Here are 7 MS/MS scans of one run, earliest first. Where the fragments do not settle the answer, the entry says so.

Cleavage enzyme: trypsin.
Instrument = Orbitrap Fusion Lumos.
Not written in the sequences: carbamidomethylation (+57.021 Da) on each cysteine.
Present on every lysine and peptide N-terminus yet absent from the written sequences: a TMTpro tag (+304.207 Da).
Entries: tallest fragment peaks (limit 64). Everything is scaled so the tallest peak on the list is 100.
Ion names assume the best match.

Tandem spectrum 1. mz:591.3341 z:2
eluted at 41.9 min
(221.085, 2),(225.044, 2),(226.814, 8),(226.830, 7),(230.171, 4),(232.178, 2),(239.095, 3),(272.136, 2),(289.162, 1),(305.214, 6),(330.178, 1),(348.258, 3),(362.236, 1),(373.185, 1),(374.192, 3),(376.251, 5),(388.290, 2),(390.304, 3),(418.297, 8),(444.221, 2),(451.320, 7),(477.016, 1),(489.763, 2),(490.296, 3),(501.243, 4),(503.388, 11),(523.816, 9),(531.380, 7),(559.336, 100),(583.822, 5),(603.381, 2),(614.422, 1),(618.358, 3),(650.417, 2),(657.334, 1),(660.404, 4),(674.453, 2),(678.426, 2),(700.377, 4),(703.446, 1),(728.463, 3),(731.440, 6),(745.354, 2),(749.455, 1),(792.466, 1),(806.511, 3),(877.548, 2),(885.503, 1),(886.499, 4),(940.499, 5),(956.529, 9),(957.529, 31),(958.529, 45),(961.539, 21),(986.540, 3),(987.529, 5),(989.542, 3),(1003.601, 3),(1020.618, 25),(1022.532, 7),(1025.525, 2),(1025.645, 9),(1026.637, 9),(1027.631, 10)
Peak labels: 289.16 -> y2 | 418.30 -> b1 | 531.38 -> b2 | 678.43 -> b3 | 792.47 -> b4 | 272.14 -> y2-NH3 | 373.19 -> y3-NH3 | 700.38 -> y6-CH4SO | 614.42 -> b3-CH4SO | 660.40 -> b3-H2O | 728.46 -> b4-CH4SO | 989.54 -> b6-H2O | 390.30 -> a1 | 503.39 -> a2 | 650.42 -> a3 | 559.34 -> parent-CH4SO 2+ | 305.21 -> whole tag
Ranked matches:
1. LIM(ox)NTNR: 90%

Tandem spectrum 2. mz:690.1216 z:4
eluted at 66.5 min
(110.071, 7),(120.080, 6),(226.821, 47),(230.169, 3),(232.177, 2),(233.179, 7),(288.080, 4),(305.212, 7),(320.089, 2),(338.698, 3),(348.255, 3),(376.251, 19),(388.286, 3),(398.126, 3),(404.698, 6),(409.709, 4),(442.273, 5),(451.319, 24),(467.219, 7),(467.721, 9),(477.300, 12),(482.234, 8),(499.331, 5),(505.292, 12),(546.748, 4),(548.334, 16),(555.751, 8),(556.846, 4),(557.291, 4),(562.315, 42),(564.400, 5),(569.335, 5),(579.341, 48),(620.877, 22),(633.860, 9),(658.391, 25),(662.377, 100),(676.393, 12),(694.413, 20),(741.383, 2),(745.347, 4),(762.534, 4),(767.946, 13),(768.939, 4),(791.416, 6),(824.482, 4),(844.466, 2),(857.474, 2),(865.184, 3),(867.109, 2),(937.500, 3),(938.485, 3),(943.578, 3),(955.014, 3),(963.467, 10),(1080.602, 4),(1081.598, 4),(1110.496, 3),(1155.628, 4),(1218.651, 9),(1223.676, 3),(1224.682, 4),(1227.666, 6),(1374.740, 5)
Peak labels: 451.32 -> y1 | 499.33 -> y3 2+ | 556.85 -> y4 2+ | 620.88 -> y6 2+ | 694.41 -> y7 2+ | 767.95 -> y8 2+ | 824.48 -> y9 2+ | 477.30 -> b2 | 548.33 -> b3 | 676.39 -> b4 | 791.42 -> b5 | 963.47 -> b7 | 1110.50 -> b8 | 658.39 -> b4-H2O | 288.08 -> int DGD | 320.09 -> int GDM(ox) | 662.38 -> int DNK | 120.08 -> imm(F) | 305.21 -> whole tag
Ranked matches:
1. TAAQDGDM(ox)IFFGADNKK: 98%

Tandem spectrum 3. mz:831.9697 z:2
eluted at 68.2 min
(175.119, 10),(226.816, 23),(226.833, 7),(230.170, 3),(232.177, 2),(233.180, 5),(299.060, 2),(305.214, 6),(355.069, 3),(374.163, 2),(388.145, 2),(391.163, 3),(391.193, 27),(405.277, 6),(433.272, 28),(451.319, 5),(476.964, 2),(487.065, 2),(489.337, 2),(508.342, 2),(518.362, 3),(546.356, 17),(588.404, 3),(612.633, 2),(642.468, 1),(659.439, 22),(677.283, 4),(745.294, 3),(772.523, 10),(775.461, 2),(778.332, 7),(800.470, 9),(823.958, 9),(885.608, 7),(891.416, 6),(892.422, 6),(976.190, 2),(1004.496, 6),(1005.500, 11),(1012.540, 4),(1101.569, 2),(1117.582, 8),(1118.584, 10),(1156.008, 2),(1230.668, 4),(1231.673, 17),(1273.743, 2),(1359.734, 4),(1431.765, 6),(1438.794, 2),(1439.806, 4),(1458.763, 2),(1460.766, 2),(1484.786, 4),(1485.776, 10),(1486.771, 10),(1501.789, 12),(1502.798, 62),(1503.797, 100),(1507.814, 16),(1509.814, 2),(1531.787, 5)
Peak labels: 175.12 -> y1 | 391.19 -> y3 | 677.28 -> y6 | 778.33 -> y7 | 891.42 -> y8 | 1004.50 -> y9 | 1117.58 -> y10 | 1230.67 -> y11 | 433.27 -> b1 | 546.36 -> b2 | 659.44 -> b3 | 772.52 -> b4 | 885.61 -> b5 | 374.16 -> y3-NH3 | 405.28 -> a1 | 518.36 -> a2 | 388.15 -> int TGND | 305.21 -> whole tag | 892.42 -> y8 iso1 | 1118.58 -> y10 iso1
Ranked matches:
1. QIILLTGNDSER: 99%

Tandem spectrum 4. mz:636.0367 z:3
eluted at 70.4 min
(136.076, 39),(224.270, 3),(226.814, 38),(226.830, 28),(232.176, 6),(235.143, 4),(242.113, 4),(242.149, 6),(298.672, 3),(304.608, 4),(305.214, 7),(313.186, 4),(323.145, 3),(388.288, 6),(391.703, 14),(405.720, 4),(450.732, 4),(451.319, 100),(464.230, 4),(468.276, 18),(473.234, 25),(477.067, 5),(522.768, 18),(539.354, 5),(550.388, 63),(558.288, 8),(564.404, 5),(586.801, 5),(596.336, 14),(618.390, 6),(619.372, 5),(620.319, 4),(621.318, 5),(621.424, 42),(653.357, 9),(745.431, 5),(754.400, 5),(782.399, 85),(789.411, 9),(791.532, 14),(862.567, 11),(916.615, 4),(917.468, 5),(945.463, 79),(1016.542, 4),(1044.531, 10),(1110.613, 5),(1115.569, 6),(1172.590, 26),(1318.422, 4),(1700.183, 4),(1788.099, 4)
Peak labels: 451.32 -> y1 | 550.39 -> y2 | 621.42 -> y3 | 791.53 -> y5 | 862.57 -> y6 | 468.28 -> b1 | 596.34 -> b2 | 653.36 -> b3 | 782.40 -> b4 | 945.46 -> b5 | 1044.53 -> b6 | 1115.57 -> b7 | 1172.59 -> b8 | 754.40 -> a4 | 917.47 -> a5 | 1016.54 -> a6 | 242.15 -> int AGL | 313.19 -> int AGLA | 136.08 -> imm(Y) | 305.21 -> whole tag
Ranked matches:
1. YQGEYVAGLAVK: 99%

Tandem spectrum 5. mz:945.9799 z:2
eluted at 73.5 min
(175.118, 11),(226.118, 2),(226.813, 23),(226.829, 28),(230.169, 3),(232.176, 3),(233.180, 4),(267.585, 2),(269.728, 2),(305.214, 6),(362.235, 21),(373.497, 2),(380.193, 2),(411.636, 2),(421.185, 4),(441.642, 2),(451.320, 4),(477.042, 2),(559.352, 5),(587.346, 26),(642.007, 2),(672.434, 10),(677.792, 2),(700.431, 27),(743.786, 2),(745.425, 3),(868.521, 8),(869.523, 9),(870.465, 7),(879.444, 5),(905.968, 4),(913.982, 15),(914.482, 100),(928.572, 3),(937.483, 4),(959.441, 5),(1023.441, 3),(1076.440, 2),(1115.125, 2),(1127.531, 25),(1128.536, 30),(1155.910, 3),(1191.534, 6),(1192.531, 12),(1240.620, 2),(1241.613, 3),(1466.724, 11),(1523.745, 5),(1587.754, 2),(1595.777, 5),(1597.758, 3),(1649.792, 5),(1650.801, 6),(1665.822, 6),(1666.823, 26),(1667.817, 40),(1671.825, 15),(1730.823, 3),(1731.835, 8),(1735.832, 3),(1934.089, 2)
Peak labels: 175.12 -> y1 | 421.19 -> y3 | 1023.44 -> y8 | 1191.53 -> y10 | 362.24 -> b1 | 587.35 -> b3 | 700.43 -> b4 | 868.52 -> b6 | 959.44 -> y8-CH4SO | 1127.53 -> y10-CH4SO | 1240.62 -> y11-CH4SO | 559.35 -> a3 | 672.43 -> a4 | 913.98 -> parent-CH4SO 2+ | 305.21 -> whole tag | 1128.54 -> y10-CH4SO iso1 | 1241.61 -> y11-CH4SO iso1
Ranked matches:
1. GPQLPAPNMLM(ox)MDR: 45%
2. GPQLPAPNM(ox)LMMDR: 40%
3. none of these: 15%
Too few site-determining ions to place the modification firmly.

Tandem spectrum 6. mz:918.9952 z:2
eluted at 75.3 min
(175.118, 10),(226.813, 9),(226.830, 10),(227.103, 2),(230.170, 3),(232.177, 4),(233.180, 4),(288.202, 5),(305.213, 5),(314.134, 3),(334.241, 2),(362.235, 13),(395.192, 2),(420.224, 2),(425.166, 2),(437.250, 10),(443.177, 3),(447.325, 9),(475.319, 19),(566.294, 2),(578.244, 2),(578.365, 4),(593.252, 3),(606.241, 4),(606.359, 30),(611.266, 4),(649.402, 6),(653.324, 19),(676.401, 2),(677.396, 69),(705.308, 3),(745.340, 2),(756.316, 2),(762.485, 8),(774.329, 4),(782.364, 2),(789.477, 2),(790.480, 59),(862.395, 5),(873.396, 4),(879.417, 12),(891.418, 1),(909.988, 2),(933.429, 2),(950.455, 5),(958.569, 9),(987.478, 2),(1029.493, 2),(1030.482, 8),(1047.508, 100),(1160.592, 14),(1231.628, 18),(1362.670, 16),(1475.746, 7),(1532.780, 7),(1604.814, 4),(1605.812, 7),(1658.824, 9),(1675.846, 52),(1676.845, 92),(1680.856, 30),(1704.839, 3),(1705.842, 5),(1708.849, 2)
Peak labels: 175.12 -> y1 | 437.25 -> y3 | 566.29 -> y4 | 653.32 -> y5 | 782.36 -> y6 | 879.42 -> y7 | 950.46 -> y8 | 1047.51 -> y9 | 1160.59 -> y10 | 1231.63 -> y11 | 1362.67 -> y12 | 1475.75 -> y13 | 362.24 -> b1 | 475.32 -> b2 | 606.36 -> b3 | 677.40 -> b4 | 790.48 -> b5 | 958.57 -> b7 | 420.22 -> y3-NH3 | 862.40 -> y7-NH3 | 933.43 -> y8-NH3 | 1029.49 -> y9-H2O | 1030.48 -> y9-NH3 | 334.24 -> a1 | 447.33 -> a2 | 578.37 -> a3 | 649.40 -> a4 | 762.49 -> a5 | 909.99 -> parent-H2O 2+ | 227.10 -> int PE | 314.13 -> int PES | 395.19 -> int PAPE | 443.18 -> int PESE | 606.24 -> int PESEY | 611.27 -> int PAPESE | 705.31 -> int PESEYV | 305.21 -> whole tag
Ranked matches:
1. GLMAIPAPESEYVR: 99%

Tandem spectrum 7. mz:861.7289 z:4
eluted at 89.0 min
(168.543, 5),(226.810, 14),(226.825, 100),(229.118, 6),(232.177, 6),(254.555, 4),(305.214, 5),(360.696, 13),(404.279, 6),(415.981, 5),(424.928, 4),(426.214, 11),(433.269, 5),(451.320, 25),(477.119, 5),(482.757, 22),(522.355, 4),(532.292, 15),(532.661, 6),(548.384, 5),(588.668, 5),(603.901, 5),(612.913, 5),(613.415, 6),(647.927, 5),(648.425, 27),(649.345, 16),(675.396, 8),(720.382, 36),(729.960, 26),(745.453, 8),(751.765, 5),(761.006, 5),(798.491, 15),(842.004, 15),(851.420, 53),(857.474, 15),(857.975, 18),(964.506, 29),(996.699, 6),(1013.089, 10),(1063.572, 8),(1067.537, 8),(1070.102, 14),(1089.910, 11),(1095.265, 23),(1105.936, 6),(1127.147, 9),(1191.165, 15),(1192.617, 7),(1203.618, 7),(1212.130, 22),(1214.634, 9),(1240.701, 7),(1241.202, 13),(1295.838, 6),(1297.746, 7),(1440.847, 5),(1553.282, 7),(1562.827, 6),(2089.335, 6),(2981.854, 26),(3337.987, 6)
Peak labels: 451.32 -> y1 | 996.70 -> y3 | 548.38 -> y4 2+ | 612.91 -> y5 2+ | 1295.84 -> y6 | 648.43 -> y6 2+ | 729.96 -> y7 2+ | 798.49 -> y8 2+ | 532.66 -> y8 3+ | 842.00 -> y9 2+ | 675.40 -> y12 3+ | 1070.10 -> y13 2+ | 1191.17 -> y15 2+ | 1240.70 -> y16 2+ | 433.27 -> b2 | 649.35 -> b4 | 720.38 -> b5 | 851.42 -> b6 | 964.51 -> b7 | 1063.57 -> b8 | 1192.62 -> b9 | 603.90 -> y5-H2O 2+ | 857.47 -> parent-NH3 4+ | 229.12 -> int VE | 305.21 -> whole tag | 613.42 -> y5 2+ iso1 | 1241.20 -> y16 2+ iso1
Ranked matches:
1. GASEAMIVELDNNLSHYAEVIKK: 99%